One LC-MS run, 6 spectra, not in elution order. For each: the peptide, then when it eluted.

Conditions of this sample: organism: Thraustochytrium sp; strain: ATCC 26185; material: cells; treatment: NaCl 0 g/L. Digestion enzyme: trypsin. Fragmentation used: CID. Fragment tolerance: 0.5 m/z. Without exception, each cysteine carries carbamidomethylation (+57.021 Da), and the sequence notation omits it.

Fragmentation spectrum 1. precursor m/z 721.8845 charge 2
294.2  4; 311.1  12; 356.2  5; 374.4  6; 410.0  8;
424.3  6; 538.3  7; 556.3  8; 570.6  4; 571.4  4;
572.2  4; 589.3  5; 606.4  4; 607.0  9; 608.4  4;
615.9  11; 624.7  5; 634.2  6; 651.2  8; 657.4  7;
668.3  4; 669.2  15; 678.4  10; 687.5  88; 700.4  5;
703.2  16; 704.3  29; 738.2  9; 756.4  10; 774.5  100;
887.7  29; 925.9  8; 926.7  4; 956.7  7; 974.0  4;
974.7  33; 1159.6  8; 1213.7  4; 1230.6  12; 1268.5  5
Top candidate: VIAGQSLSPSEQAR 99%
Peak annotations: 374.4 [y3]; 687.5 [y6]; 774.5 [y7]; 887.7 [y8]; 974.7 [y9]; 1159.6 [y11]; 1230.6 [y12]; 615.9 [y12++]; 556.3 [b6]; 356.2 [y3-H2O]; 956.7 [y9-H2O]; 1213.7 [y12-NH3]; 607.0 [y12-H2O++]; 538.3 [b6-H2O]; 756.4 [b8 or y7-H2O]
Recorded at 21.5 min

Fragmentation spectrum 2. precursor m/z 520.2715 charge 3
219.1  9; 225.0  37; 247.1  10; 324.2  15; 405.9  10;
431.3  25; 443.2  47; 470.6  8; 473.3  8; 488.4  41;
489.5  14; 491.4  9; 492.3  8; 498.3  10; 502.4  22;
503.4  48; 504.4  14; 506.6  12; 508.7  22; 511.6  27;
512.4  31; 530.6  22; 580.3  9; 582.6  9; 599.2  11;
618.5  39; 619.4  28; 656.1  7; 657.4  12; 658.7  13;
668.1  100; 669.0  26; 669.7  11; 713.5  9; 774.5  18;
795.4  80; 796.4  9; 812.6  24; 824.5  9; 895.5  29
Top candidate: SHVAYVKEDVGAQR 99%
Peak annotations: 431.3 [y4]; 774.5 [y7]; 618.5 [y11++]; 668.1 [y12++]; 491.4 [y13+++]; 225.0 [b2]; 324.2 [b3]; 657.4 [b6]; 512.4 [y5-H2O]; 506.6 [b9-H2O++]
Recorded at 14.2 min

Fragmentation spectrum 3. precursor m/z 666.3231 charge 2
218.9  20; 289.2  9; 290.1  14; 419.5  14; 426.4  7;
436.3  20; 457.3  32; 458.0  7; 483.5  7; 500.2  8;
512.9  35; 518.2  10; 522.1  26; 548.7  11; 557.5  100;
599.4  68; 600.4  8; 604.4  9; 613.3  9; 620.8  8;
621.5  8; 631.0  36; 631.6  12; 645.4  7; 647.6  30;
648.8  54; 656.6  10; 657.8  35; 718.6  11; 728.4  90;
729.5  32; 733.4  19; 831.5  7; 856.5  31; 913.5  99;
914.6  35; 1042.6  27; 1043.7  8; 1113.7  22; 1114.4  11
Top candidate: AFAEGKEYFNR 99%
Peak annotations: 289.2 [y2]; 436.3 [y3]; 599.4 [y4]; 728.4 [y5]; 856.5 [y6]; 913.5 [y7]; 457.3 [y7++]; 1042.6 [y8]; 522.1 [y8++]; 1113.7 [y9]; 557.5 [y9++]; 631.0 [y10++]; 290.1 [b3]; 604.4 [b6]; 733.4 [b7]; 419.5 [b4 or y3-NH3]; 657.8 [prec-H2O++]; 600.4 [y4 iso1]; 729.5 [y5 iso1]; 914.6 [y7 iso1]
Recorded at 24.1 min

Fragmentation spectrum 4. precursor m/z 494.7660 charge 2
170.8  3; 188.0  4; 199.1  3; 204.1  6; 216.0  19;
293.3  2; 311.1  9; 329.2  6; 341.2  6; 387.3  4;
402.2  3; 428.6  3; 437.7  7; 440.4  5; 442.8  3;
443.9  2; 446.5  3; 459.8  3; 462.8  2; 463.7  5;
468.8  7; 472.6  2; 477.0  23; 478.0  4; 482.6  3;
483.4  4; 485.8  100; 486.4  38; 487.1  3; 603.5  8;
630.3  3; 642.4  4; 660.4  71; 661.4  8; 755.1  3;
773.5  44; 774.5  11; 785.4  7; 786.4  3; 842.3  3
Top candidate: NTLGYVHGK 99%
Peak annotations: 204.1 [y2]; 341.2 [y3]; 440.4 [y4]; 660.4 [y6]; 773.5 [y7]; 387.3 [y7++]; 216.0 [b2]; 329.2 [b3]; 785.4 [b7]; 842.3 [b8]; 199.1 [b2-NH3]; 311.1 [b3-H2O]; 630.3 [b6-H2O]; 188.0 [a2]; 485.8 [prec-H2O++]; 661.4 [y6 iso1]; 774.5 [y7 iso1]; 786.4 [b7 iso1]
Recorded at 11.3 min

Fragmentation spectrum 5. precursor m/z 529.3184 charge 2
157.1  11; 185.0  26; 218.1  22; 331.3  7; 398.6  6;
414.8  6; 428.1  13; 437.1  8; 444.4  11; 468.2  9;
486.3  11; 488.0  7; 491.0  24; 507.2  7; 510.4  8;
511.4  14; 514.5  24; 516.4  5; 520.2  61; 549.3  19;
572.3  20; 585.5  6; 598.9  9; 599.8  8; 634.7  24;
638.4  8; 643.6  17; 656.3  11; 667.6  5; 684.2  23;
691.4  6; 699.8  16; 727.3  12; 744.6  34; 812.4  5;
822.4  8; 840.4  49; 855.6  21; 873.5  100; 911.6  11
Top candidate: AIETAQLLAK 99%
Peak annotations: 218.1 [y2]; 331.3 [y3]; 444.4 [y4]; 572.3 [y5]; 643.6 [y6]; 744.6 [y7]; 873.5 [y8]; 437.1 [y8++]; 185.0 [b2]; 486.3 [b5]; 727.3 [b7]; 840.4 [b8]; 911.6 [b9]; 468.2 [b5-H2O]; 822.4 [b8-H2O]; 157.1 [a2]; 812.4 [a8]; 520.2 [prec-H2O++]
Recorded at 27.3 min

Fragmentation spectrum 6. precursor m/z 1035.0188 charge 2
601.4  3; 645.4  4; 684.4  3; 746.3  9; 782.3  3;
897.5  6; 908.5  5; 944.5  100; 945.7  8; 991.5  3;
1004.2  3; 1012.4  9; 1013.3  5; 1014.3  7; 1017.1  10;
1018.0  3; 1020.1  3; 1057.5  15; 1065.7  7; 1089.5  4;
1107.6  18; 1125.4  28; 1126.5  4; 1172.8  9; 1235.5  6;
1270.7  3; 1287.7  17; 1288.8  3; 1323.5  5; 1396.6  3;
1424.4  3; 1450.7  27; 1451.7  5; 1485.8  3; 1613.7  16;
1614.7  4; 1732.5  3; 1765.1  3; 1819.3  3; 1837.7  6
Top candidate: LASALYYDDLPTTGNELGR 99%
Peak annotations: 645.4 [y6]; 746.3 [y7]; 944.5 [y9]; 1057.5 [y10]; 1172.8 [y11]; 1287.7 [y12]; 1450.7 [y13]; 1613.7 [y14]; 782.3 [b7]; 897.5 [b8]; 1012.4 [b9]; 1125.4 [b10]; 1323.5 [b12]; 1837.7 [b17]; 601.4 [b6-H2O]; 1107.6 [b10-H2O]; 945.7 [y9 iso1]; 1013.3 [b9 iso1]; 1126.5 [b10 iso1]; 1288.8 [y12 iso1]; 1451.7 [y13 iso1]; 1614.7 [y14 iso1]
Recorded at 47.4 min